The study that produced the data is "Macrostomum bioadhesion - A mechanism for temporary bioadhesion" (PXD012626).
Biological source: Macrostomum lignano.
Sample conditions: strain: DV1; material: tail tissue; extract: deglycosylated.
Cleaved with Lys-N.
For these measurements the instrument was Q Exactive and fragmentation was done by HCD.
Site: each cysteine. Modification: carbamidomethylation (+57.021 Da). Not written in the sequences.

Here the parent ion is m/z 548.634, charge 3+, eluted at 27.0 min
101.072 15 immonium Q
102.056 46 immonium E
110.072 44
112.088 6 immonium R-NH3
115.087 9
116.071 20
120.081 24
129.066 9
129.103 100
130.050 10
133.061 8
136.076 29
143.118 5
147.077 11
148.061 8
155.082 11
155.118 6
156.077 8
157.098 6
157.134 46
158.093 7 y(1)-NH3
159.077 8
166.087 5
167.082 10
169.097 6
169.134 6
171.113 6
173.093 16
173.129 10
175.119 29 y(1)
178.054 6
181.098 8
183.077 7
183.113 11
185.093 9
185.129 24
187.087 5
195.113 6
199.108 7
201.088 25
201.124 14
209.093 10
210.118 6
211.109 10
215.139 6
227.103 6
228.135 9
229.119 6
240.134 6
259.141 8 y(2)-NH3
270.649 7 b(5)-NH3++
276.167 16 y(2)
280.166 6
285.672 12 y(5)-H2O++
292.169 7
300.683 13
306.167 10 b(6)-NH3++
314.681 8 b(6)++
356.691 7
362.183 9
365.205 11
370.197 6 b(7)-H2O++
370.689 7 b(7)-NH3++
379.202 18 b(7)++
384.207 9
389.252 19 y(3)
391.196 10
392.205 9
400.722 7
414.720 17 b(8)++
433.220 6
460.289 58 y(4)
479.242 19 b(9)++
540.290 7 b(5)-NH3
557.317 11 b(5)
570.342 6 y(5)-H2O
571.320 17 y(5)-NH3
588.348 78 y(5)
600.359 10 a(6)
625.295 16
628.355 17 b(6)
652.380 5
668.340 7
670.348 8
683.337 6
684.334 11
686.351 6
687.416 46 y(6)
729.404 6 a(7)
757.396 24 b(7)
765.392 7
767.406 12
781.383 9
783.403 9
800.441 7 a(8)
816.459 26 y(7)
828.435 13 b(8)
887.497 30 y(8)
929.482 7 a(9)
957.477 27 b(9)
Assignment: KRASNAEAEVQALTR
Reliability: 99%
Chemical formula: C67H118N24O24 | Theoretical neutral mass: 1642.8751 Da | Matched intensity: 45% | Bond coverage: 10 of 14 | Observed mass: 1642.880 Da | Specificity: one end was not made by the enzyme